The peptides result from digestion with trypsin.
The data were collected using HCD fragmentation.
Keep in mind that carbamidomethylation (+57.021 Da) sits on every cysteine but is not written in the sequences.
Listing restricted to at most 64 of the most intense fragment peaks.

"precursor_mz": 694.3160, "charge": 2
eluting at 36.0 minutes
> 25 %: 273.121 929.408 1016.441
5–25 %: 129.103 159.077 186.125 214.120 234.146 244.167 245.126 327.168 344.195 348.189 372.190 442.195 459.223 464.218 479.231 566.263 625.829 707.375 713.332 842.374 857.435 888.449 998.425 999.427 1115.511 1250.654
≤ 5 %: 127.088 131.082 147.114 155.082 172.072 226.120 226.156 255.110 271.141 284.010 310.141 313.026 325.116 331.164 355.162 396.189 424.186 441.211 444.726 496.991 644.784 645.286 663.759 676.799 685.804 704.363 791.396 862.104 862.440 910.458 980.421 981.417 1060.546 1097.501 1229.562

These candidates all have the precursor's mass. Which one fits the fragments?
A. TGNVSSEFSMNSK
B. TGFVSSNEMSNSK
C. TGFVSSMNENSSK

Best fit: A
b and y ion matches: 15 for A, 6 for B and 4 for C.

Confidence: 0.99
Matched peaks: 147.11 [y1], 234.15 [y2], 348.19 [y3], 479.23 [y4], 566.26 [y5], 713.33 [y6], 842.37 [y7], 929.41 [y8], 1016.44 [y9], 1115.51 [y10], 1229.56 [y11], 159.08 [b2], 273.12 [b3], 372.19 [b4], 459.22 [b5], 129.10 [y1-H2O], 331.16 [y3-NH3], 998.43 [y9-H2O], 1097.50 [y10-H2O], 255.11 [b3-H2O], 355.16 [b4-NH3], 441.21 [b5-H2O], 442.20 [b5-NH3], 131.08 [a2], 245.13 [a3], 344.20 [a4], 685.80 [parent-NH3++], 172.07 [int. GN], 186.13 [int. NV-CO], 214.12 [int. NV], 271.14 [int. GNV], 999.43 [y9-H2O M+1]